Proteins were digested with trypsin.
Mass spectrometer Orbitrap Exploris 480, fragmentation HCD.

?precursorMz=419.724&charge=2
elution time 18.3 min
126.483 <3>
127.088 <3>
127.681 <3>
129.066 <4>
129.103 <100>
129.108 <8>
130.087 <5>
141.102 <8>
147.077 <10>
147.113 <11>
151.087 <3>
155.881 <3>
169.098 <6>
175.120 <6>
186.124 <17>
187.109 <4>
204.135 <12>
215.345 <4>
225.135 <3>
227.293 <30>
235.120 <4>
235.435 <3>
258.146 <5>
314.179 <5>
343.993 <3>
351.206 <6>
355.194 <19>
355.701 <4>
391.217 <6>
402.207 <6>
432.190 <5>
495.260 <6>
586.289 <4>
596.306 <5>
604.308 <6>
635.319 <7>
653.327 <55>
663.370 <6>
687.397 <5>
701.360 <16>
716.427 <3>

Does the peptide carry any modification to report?
None to report.

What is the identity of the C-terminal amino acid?
Lysine, symbol K.

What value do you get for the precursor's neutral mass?
It is 837.433 Da, since (m/z − 1.00728) × 2 gives that value.

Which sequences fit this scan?
GKGTGSFGK - 0.99

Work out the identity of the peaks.
129.103: y1-18 | 130.087: y1-17 | 147.113: y1 | 169.098: b2-17 | 186.124: b2 | 187.109: y2-17 | 204.135: y2 | 225.135: b3-18 | 351.206: y3 | 391.217: y8^2 | 495.260: y5 | 596.306: y6 | 635.319: b7 | 653.327: y7

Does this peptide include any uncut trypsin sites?
The peptide has 1, after K2.

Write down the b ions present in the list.
b2 and b7.

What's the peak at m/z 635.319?
m/z 635.319 is assigned as b7, that is, the first 7 residues (GKGTGSF), charge 1+.